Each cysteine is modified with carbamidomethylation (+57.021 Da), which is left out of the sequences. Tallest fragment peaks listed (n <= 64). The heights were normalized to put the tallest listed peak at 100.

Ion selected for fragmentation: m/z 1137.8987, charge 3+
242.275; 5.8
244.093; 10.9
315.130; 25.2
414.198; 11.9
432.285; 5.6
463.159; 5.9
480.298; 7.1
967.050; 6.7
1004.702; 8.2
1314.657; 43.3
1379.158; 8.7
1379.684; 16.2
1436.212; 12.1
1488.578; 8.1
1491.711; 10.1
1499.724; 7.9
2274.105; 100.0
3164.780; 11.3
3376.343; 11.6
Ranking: {"DQAVQLEPYDTVTVQGFYRSQPEVNDAITK": "uncertain, 60%"}
Measured neutral mass: 3410.674 Da
Peak assignments: {"b2": 244.093, "b3": 315.130, "b4": 414.198, "y4": 432.285, "y23++": 1314.657, "y24++": 1379.158, "y26++": 1499.724}

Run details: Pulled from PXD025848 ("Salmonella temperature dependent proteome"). Organism: Salmonella enterica subsp. enterica serovar Typhimurium str. 14028S. Experimental condition: strain: 14028s (NCTC 12023); genotype: wild type; material: whole cell lysate; treatment: growth temperature 20 °C; medium: LB medium. Digestion enzyme: trypsin. The mass spectrometer was Q Exactive.